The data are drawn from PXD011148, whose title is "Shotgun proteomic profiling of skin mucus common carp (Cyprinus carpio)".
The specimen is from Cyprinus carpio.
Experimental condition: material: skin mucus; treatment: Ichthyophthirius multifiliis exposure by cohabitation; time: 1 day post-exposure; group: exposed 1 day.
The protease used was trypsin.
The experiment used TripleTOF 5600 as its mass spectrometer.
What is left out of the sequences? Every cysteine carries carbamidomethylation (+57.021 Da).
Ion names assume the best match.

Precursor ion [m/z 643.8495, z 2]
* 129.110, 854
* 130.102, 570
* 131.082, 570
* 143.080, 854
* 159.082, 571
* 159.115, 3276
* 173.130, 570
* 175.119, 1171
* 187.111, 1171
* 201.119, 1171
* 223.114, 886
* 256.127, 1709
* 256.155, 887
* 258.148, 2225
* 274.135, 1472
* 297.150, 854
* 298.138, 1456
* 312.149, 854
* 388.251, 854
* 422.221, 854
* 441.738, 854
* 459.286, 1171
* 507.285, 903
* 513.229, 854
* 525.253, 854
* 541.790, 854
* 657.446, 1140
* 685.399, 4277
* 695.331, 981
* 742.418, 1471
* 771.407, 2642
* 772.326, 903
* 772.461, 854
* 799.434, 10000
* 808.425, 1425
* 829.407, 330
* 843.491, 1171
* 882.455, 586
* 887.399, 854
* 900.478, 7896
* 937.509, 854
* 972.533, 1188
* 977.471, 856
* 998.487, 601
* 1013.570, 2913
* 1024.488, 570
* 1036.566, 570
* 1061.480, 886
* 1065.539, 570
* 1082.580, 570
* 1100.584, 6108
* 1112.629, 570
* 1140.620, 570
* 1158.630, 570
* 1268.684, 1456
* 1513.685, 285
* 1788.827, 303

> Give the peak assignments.
159.12 a(2), 187.11 b(2), 256.13 b(3)-H2O, 258.15 y(2)-NH3, 274.14 b(3), 298.14 internal-PEA, 388.25 y(3), 441.74 y(9)-H2O²⁺, 459.29 y(4), 507.29 y(10)²⁺, 541.79 y(11)-H2O²⁺, 685.40 y(6), 742.42 y(7), 799.43 y(8), 882.46 y(9)-H2O, 900.48 y(9), 1013.57 y(10), 1082.58 y(11)-H2O, 1100.58 y(11)

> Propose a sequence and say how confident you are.
- SVSLTGGPEAIQK (99%)

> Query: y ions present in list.
y3, y4, y6, y7, y8, y9, y10 and y11.

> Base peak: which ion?
The signal at m/z 799.434 corresponds to y(8), namely the last 8 residues (GGPEAIQK), charge 1+.

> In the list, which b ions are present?
b2 and b3.

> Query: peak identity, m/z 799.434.
Ion y(8) is the peak at m/z 799.434: the last 8 residues (GGPEAIQK), charge 1+.